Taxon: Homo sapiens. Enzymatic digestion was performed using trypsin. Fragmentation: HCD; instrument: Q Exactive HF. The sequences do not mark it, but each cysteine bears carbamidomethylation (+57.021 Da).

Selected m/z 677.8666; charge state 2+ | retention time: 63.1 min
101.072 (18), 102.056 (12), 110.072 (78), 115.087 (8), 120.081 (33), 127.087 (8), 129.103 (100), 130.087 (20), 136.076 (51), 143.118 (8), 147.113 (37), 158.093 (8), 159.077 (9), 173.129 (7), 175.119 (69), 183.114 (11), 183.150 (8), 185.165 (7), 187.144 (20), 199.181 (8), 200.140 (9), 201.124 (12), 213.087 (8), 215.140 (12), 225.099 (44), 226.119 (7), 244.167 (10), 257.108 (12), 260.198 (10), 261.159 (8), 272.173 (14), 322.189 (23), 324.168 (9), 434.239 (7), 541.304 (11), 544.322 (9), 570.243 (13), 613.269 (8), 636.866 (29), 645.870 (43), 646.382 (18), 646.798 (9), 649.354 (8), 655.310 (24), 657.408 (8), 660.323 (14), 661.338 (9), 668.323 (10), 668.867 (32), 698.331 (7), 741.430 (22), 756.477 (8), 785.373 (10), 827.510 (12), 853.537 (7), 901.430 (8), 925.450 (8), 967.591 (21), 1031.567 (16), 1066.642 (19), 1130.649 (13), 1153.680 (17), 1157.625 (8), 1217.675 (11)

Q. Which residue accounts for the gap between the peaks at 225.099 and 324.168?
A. gap=99.069; residue=valine (V); residue mass=99.068

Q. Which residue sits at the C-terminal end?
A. Arginine (R).

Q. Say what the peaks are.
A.
* 175.119 = y1 +R
* 544.322 = y5
* 657.408 = y6 +L
* 756.477 = y7 +V
* 827.510 = y8 +A
* 1031.567 = y10 +GM(ox)
* 1130.649 = y11 +V
* 1217.675 = y12 +S
* 225.099 = b2 +HS
* 324.168 = b3 +V
* 698.331 = b7
* 158.093 = y1-NH3
* 1066.642 = y11-CH4SO
* 1153.680 = y12-CH4SO
* 645.870 = parent-CH4SO 2+
* 668.867 = parent-H2O 2+
* 101.072 = immonium Q
* 110.072 = immonium H

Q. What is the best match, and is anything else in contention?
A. HSVGM(ox)AVLGQLAR
Posterior probability: 0.99
Other possibilities: none close

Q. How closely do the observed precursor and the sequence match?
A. Since the calculated m/z is 677.8666, the error works out to 0.0 ppm.

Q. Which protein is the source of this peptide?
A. Peptidyl-tRNA hydrolase (PTRH1, Q86Y79), residues 46 to 58.